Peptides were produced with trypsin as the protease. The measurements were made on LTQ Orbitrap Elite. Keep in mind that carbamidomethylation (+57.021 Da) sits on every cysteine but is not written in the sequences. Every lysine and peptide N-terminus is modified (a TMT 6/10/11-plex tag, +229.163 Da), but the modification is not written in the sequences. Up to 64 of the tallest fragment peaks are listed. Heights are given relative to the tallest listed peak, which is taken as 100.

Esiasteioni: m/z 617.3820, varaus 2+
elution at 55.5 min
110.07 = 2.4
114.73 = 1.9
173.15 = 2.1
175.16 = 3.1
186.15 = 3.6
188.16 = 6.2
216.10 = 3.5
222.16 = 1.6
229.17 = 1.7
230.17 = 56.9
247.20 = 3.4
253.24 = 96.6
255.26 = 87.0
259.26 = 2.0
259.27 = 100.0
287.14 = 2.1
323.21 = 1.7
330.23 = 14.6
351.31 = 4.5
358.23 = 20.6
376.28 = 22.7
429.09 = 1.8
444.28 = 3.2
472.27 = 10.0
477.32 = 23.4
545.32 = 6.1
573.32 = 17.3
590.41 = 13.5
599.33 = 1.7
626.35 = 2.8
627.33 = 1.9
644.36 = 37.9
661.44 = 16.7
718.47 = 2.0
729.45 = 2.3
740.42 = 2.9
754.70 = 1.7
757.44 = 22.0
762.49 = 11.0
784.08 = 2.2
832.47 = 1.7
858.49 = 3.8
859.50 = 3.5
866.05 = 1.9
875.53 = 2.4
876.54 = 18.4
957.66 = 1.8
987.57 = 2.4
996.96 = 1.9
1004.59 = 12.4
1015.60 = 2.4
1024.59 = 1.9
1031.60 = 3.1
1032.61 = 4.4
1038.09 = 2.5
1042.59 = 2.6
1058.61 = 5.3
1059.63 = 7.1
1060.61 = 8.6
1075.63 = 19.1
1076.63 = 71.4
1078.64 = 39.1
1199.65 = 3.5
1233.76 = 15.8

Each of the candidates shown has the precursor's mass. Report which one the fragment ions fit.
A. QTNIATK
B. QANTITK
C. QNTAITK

The answer is C. Matched b and y ions by option: 8 for A, 8 for B and 12 for C.

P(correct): 99%
Fragment annotation: 230.17 tag ion | 644.36 b4 | 477.32 y2 | 376.28 y1 | 757.44 b5 | 358.23 b1 | 876.54 y6 | 573.32 b3 | 661.44 y4 | 1233.76 parent | 330.23 a1 | 590.41 y3 | 762.49 y5 | 472.27 b2 | 545.32 a3 | 858.49 b6 | 444.28 a2 | 740.42 b5-NH3 | 626.35 b4-H2O | 729.45 a5 | 287.14 NTA internal | 627.33 b4-NH3